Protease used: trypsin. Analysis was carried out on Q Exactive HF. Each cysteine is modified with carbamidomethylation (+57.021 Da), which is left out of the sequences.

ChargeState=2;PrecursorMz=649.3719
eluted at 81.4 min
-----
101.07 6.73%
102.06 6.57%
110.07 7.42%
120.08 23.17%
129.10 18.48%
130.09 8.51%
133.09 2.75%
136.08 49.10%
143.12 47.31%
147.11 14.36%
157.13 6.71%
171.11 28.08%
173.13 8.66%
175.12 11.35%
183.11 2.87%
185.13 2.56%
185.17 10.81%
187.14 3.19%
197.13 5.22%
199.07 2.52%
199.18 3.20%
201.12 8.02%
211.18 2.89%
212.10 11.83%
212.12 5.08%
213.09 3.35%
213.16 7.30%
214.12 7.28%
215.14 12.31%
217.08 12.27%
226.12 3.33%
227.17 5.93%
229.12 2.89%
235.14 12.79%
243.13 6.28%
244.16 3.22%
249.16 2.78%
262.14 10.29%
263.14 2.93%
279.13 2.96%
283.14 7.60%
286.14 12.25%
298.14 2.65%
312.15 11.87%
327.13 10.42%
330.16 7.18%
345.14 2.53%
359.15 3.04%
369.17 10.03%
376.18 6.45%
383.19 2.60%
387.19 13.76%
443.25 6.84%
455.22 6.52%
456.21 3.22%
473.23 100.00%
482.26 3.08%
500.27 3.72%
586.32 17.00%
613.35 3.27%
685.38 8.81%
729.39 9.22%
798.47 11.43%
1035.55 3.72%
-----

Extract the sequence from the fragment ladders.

Since the precursor at m/z 649.3719 has charge 2+, its neutral mass is 1296.729 Da.

y series (read from the C-terminus; start 19.018, water plus a proton):
y1 147.11: +128.09 = K
y2 262.14: +115.03 = D
y3 376.18: +114.04 = N
y4 473.23: +97.05 = P
y5 586.32: +113.09 = L/I
y6 685.38: +99.06 = V
y7 798.47: +113.09 = L/I
From the end of the y ladder to the whole peptide (MH+): 499.27 = residues left unassigned

In the b series, reading runs from the N-terminus and begins at a proton (1.007):
b2 171.11: +170.10 = tentatively A + V, or G + L/I, order unknown
b3 286.14: +115.03 = D
b4 387.19: +101.05 = T
b5 500.27: +113.08 = L/I
b6 613.35: +113.08 = L/I

These steps get as far as [170.10 Da]DTLLVLPNDK, leaving the gaps open. L = Leu or Ile.

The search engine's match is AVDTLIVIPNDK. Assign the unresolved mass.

AV weighs 170.106, for the gap of 170.10.
Its calculated mass is 1296.729 Da, and the precursor gives 1296.729.

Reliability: 0.99
Peak labels: y1 = 147.11, y2 = 262.14, y3 = 376.18, y4 = 473.23, y5 = 586.32, y6 = 685.38, y7 = 798.47, b2 = 171.11, b3 = 286.14, b4 = 387.19, b5 = 500.27, b6 = 613.35, y1-H2O = 129.10, y1-NH3 = 130.09, y3-NH3 = 359.15, y4-H2O = 455.22, y4-NH3 = 456.21, b4-H2O = 369.17, b5-H2O = 482.26, a2 = 143.12, IV-CO internal = 185.17, TL-CO internal = 187.14, TL-H2O internal = 197.13, DT-H2O internal = 199.07, LI-CO internal = 199.18, PN internal = 212.10, IV internal = 213.16, TL internal = 215.14, DT internal = 217.08, LI internal = 227.17, DTL-H2O internal = 312.15, PND internal = 327.13, DTL internal = 330.16, DTLI internal = 443.25, y2 M+1 = 263.14